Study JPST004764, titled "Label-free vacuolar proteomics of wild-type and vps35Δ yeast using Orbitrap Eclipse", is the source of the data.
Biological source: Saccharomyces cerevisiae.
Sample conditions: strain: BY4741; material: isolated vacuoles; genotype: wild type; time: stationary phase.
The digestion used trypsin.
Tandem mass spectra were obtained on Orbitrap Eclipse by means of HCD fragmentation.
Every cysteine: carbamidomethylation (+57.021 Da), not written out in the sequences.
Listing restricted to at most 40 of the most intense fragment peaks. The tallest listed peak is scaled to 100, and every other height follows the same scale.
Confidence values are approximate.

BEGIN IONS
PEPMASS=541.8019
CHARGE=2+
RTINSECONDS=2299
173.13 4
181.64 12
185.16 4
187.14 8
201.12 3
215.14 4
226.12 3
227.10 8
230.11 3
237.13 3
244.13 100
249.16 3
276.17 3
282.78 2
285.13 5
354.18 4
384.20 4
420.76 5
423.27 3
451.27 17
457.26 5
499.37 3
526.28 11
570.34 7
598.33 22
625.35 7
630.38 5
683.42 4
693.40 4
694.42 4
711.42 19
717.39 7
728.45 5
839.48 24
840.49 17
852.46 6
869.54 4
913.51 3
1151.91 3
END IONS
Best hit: TIVHFLQPQ (confidence 0.99)
Modified residues: none | Elemental formula: C51H79N13O13 | Calculated monoisotopic mass: 1081.5920 Da | Error: -2.6 ppm | Backbone bonds with an ion: 5 of 8 | From protein: Putative Xaa-Pro aminopeptidase FRA1 (FRA1, Q07825) | Termini: one end was not made by the enzyme | Residues the ladder does not order: T1-I2, V3-H4, P8-Q9
Ion assignments:
- 244.13: y(2)
- 839.48: b(7)
- 598.33: b(5)
- 711.42: b(6)
- 451.27: b(4)
- 526.28: int HFLQ
- 227.10: y(2)-NH3
- 187.14: a(2)
- 570.34: a(5)
- 285.13: int HF
- 683.42: a(6)
- 215.14: b(2)
- 354.18: y(3)-H2O
- 693.40: b(6)-H2O
- 237.13: int VH
- 226.12: y(2)-H2O